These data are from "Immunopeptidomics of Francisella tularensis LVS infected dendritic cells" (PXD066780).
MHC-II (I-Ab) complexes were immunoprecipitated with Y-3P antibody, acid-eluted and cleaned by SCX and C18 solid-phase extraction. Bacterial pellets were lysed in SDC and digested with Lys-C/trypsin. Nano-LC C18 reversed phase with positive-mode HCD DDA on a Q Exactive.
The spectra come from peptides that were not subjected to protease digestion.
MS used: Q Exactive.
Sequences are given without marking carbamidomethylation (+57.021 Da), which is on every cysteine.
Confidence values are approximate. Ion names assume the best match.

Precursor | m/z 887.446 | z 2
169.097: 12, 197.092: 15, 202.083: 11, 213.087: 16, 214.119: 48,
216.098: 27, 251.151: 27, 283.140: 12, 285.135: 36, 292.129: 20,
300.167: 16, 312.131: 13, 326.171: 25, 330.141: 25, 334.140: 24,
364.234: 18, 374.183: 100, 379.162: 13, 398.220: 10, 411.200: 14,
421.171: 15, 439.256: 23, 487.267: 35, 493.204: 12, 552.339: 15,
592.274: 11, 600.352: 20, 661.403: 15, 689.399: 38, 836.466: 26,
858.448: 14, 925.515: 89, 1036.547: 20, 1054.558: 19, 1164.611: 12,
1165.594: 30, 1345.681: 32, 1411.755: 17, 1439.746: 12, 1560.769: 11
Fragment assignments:
- y3 +HFA, 374.18
- y4 +I, 487.27
- y5 +I, 600.35
- y8 +PDI, 925.52
- y9 +E, 1054.56
- y11 +YQ, 1345.68
- y13 +SQ, 1560.77
- b2 +VN, 214.12
- b5 +SQY, 592.27
- y9-H2O, 1036.55
- y10-H2O, 1164.61
- y10-NH3, 1165.59
- b2-NH3, 197.09
- b3-H2O, 283.14
- b4-H2O, 411.20
- internal-NS, 202.08
- internal-PD, 213.09
- internal-SQ, 216.10
- internal-IH, 251.15
- internal-HF, 285.14
- internal-QY, 292.13
- internal-NSQ-H2O, 312.13
- internal-PDI, 326.17
- internal-NSQ, 330.14
- internal-IIH, 364.23
- internal-SQY, 379.16
- internal-IHF, 398.22
- internal-YQE, 421.17
- internal-PDII, 439.26
- internal-NSQY, 493.20
- internal-PDIII, 552.34
- internal-PDIIIH, 689.40
First choice: VNSQYQEPDIIIHFA
Confidence: near certain
Modifications: none
Share of listed intensity explained: 86%
Bonds covered: 8 of 14
Taxon: Mus musculus
Order not shown by the fragments: V1-N2, S3-Q4, P8-I10, H13-A15